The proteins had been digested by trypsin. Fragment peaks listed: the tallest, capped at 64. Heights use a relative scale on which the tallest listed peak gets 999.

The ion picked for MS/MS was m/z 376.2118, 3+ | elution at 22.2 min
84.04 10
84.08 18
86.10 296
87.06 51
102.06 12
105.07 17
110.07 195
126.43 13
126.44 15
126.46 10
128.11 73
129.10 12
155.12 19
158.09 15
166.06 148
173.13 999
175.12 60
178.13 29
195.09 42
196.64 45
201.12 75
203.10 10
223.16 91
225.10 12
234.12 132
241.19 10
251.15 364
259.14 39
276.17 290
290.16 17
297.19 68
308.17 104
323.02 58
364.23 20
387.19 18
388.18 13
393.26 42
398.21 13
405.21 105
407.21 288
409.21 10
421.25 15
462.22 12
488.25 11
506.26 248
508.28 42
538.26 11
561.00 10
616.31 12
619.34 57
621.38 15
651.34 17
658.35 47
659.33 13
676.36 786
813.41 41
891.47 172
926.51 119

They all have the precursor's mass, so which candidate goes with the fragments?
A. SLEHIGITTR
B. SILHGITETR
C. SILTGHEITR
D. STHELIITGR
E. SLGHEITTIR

Which one? B, SILHGITETR. The counts of b and y ions that match are 4 for A, 12 for B, 6 for C, 1 for D and 3 for E.

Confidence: very strong
Ion assignments:
175.12: y1
276.17: y2
405.21: y3
506.26: y4
619.34: y5
676.36: y6
813.41: y7
407.21: y7++
926.51: y8
201.12: b2
508.28: b5
621.38: b6
158.09: y1-NH3
259.14: y2-NH3
387.19: y3-H2O
388.18: y3-NH3
488.25: y4-H2O
658.35: y6-H2O
659.33: y6-NH3
398.21: y7-H2O++
173.13: a2
195.09: int(HG)
223.16: int(LH-CO)
251.15: int(LH)
308.17: int(LHG)
364.23: int(ILH)
421.25: int(ILHG)
84.04: Imm-E-H2O
86.10: Imm-L/I
102.06: Imm-E
110.07: Imm-H